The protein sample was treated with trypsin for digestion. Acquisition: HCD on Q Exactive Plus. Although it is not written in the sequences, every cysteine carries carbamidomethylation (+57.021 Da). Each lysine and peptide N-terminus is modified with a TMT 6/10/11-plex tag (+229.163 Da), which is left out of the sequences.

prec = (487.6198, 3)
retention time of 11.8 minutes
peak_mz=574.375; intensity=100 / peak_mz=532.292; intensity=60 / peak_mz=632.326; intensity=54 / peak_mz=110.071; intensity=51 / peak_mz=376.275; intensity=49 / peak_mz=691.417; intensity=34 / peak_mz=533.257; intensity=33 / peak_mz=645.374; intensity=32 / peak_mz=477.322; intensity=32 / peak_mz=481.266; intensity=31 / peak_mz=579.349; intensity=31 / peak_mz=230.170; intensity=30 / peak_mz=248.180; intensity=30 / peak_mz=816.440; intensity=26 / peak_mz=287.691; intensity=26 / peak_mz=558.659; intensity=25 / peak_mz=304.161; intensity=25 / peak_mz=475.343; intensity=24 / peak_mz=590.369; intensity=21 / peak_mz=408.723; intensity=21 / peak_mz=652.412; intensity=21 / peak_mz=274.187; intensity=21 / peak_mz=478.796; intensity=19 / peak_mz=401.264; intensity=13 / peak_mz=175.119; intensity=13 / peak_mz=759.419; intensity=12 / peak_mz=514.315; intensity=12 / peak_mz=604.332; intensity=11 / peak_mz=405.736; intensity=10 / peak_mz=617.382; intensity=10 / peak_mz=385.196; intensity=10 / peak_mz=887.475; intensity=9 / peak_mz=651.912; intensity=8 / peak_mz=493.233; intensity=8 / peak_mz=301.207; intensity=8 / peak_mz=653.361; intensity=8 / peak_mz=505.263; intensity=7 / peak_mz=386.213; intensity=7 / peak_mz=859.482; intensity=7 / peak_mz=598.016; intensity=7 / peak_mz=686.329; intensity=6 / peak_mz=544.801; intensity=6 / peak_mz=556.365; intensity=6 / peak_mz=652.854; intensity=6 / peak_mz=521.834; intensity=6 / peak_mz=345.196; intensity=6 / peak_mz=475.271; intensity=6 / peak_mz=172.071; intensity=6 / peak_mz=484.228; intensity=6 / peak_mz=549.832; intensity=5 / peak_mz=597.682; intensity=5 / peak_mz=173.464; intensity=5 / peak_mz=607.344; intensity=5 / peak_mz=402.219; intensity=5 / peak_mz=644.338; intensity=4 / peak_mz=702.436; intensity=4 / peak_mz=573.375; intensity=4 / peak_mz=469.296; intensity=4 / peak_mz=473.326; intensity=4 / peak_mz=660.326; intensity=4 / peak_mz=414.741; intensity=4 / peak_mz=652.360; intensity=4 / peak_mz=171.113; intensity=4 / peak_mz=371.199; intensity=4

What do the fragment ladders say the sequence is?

The neutral mass is 1459.838 Da for the 3+ precursor at m/z 487.6198.

From the C-terminus, the y series, with water plus one proton (19.018) as its origin:
y1 376.275: +357.257 = K(+229.16)
y2 477.322: +101.047 = T
y3 574.375: +97.053 = P
y? 702.436: +128.061 = a gap that fits Q, or A + G (order open)
What remains between the final y ion and the whole peptide (MH+)? 758.41 = unidentified residues

Reading from the N-terminal end, the b series starts at a proton (1.007):
b1 301.207: +300.200 = A with the terminal +229.16
b3 475.271: +174.064 = tentatively S + S
b4 532.292: +57.021 = G
b5 645.374: +113.082 = L/I
b6 759.419: +114.045 = N
b7 816.440: +57.021 = G
b8 887.475: +71.035 = A
MH+ minus water minus the last b ion: 555.36 = unidentified residues

Partial sequence: A[174.064 Da]GLNGAPTK. L is written for L/I.

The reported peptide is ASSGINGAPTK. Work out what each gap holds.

Gap 174.064 -> SS (174.064)
Its calculated mass is 1459.840 Da, and the precursor gives 1459.838.

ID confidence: 0.99
Ion assignments: y3 at 574.375 | b4 at 532.292 | y1 at 376.275 | b5 at 645.374 | y2 at 477.322 | tag ion at 230.170 | b7 at 816.440 | y3^2 at 287.691 | b6 at 759.419 | a5 at 617.382 | b8 at 887.475 | b1 at 301.207 | a8 at 859.482 | y3-18 at 556.365 | b3 at 475.271 | y5 at 702.436
Likely co-fragmented peptide: DGMVHTDVK (3+, m/z 487.27): b2 at 402.219 | y2 at 475.343 | b3 at 533.257 | y3 at 590.369 | b4 at 632.326 | y4 at 691.417